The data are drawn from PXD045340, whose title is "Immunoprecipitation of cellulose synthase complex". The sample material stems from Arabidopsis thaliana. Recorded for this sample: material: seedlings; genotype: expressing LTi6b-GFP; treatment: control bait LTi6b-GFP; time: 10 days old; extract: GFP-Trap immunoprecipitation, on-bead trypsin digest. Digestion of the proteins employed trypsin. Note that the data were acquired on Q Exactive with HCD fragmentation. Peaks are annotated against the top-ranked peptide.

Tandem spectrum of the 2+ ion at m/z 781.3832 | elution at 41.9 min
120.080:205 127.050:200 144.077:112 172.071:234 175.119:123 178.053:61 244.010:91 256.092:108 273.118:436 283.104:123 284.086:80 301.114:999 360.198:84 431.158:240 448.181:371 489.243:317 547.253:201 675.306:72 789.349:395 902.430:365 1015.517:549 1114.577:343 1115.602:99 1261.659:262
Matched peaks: 175.119 -> y1, 360.198 -> y3, 489.243 -> y4, 675.306 -> y6, 789.349 -> y7, 902.430 -> y8, 1015.517 -> y9, 1114.577 -> y10, 1261.659 -> y11, 172.071 -> b1, 301.114 -> b2, 448.181 -> b3, 547.253 -> b4, 283.104 -> b2-H2O, 284.086 -> b2-NH3, 431.158 -> b3-NH3, 144.077 -> a1, 273.118 -> a2, 120.080 -> F immonium
Suggested sequence: [Carbamidomethyl]-NEFVLINADENAR
Reliability: 80%
Next best: something unlisted [20%]
Neutral mass: 1560.752 Da